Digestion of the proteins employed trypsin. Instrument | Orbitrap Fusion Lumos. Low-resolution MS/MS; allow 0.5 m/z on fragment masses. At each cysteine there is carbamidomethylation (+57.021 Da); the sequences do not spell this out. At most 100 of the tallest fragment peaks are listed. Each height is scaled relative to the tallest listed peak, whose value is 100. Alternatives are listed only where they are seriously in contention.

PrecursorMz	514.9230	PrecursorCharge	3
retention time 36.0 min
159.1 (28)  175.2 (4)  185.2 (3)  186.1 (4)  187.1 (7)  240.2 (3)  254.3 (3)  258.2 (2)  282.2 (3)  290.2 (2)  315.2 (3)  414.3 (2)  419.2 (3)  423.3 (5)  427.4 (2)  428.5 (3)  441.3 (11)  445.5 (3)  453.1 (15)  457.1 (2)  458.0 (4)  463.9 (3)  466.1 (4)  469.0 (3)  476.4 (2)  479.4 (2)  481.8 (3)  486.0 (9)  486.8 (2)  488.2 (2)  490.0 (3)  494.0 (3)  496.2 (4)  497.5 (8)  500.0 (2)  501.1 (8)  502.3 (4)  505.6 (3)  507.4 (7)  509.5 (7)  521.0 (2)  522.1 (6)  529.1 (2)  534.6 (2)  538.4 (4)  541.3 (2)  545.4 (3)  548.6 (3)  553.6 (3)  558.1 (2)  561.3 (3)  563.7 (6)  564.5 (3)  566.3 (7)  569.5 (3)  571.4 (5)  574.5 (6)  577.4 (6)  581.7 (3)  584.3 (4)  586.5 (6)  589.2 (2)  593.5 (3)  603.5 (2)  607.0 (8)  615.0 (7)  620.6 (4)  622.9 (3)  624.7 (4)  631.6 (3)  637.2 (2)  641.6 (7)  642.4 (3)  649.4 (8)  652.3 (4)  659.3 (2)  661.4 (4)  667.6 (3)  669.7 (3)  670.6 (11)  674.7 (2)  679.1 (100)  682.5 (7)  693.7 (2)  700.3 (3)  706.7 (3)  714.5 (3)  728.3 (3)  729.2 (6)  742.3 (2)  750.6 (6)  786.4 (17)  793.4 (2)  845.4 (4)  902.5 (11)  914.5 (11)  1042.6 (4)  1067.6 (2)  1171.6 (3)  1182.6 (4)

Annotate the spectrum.
175.2  y1 +R
290.2  y2 +D
419.2  y3 +E
566.3  y4 +F
786.4  y6 +GY
914.5  y7 +K
1042.6  y8 +K
1171.6  y9 +E
679.1  y11²⁺ +GQ
453.1  y11³⁺
486.0  y12³⁺ +V
187.1  b2 +SV
501.1  b5 +GQE
315.2  b6²⁺ +K
159.1  a2

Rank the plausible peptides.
{"SVGQEKKGYFEDR": "99%"}

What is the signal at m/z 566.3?
That's y4 at m/z 566.3, in other words the last 4 residues (FEDR), charge 1+.

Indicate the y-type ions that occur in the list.
y1, y2, y3, y4, y6, y7, y8, y9, y11 and y12.